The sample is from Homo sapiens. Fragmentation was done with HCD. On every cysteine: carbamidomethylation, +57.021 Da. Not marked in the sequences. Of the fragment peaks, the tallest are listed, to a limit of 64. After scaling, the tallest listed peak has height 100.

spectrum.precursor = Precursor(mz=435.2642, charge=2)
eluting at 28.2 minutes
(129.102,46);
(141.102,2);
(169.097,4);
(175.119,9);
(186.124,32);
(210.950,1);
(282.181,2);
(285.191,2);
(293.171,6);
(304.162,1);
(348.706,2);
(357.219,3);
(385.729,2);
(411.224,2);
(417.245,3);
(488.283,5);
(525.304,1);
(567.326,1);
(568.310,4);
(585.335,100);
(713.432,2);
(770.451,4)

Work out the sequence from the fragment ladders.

From precursor m/z 435.2642 and charge 2+, the neutral mass comes to 868.514 Da.

The y ladder begins at 19.018 (water plus a proton) and is read from the C-terminus:
y1 175.119: +156.101 = R
y2 304.162: +129.043 = E
y3 417.245: +113.083 = L/I
y4 488.283: +71.038 = A
y5 585.335: +97.052 = P
y6 713.432: +128.097 = K
y7 770.451: +57.019 = G
Last y -> MH+ (whole peptide): 99.07 = V

The matched peptide reads VGKPALER and has a calculated mass of 868.513 Da. The masses do not tell L from I, so that choice is not read from the ladders.

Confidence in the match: 99%
Ion assignments:
- 129.102: a2
- 141.102: internal PA-CO
- 169.097: internal PA
- 175.119: y1
- 186.124: internal GK
- 282.181: internal PAL
- 285.191: b3
- 293.171: y5 2+
- 304.162: y2
- 348.706: y6-NH3 2+
- 357.219: y6 2+
- 385.729: y7 2+
- 411.224: internal PALE
- 417.245: y3
- 488.283: y4
- 567.326: y5-H2O
- 568.310: y5-NH3
- 585.335: y5
- 713.432: y6
- 770.451: y7